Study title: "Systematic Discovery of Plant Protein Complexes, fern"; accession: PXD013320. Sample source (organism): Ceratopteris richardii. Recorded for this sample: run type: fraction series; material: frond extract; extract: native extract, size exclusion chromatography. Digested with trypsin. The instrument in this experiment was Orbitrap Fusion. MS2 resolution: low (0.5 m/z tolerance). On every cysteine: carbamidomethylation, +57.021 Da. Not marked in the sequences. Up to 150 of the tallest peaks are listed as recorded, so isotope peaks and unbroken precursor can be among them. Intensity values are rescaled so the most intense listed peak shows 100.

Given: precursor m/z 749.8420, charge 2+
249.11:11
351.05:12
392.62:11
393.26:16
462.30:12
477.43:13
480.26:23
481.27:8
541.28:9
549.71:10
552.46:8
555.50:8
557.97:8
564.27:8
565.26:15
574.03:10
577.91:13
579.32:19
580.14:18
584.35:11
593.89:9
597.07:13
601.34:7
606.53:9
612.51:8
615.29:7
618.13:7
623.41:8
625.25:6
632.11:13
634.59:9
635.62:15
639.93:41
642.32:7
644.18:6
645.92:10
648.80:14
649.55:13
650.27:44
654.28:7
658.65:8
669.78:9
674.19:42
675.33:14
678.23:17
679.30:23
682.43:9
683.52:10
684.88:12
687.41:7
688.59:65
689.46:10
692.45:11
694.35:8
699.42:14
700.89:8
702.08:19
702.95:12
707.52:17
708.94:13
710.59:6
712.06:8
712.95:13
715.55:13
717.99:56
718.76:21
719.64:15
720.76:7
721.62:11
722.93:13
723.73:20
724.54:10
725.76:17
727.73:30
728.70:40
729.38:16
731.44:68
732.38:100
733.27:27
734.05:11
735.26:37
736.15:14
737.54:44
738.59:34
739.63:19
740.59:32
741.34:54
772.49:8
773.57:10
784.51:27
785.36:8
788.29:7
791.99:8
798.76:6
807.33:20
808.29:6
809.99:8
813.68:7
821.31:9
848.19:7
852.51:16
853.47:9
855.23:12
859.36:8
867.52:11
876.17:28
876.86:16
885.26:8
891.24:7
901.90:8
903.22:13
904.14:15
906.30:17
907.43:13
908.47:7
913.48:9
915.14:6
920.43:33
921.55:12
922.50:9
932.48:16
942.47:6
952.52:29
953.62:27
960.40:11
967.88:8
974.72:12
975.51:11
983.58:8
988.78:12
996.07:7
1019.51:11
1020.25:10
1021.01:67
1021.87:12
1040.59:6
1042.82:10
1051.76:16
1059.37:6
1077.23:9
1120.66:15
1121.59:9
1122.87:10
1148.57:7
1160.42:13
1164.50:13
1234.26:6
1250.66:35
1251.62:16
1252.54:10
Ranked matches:
#1 TM(ox)SNELEVVEGM(ox)K (confidence 90%)
Modified residues: oxidation on M2 and oxidation on M12; Molecular formula: C60H103N15O25S2; Share of listed intensity explained: 11%; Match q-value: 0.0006; Organism: Ceratopteris richardii; Neutral mass: 1497.669 Da; Residues whose order the peaks leave open: T1-M2, S3-L6, G11-K13
Annotation:
- b2, 249.11
- y3, 351.05
- y4, 480.26
- y4 isotope, 481.27
- y5 or b5, 579.32
- y6, 678.23
- b6, 692.45
- parent-H2O 2+, 740.59
- y7, 807.33
- y7 isotope, 808.29
- b7, 821.31
- y8 or b8, 920.43
- b9, 1019.51
- b10, 1148.57
- y11, 1250.66
- y11 isotope, 1251.62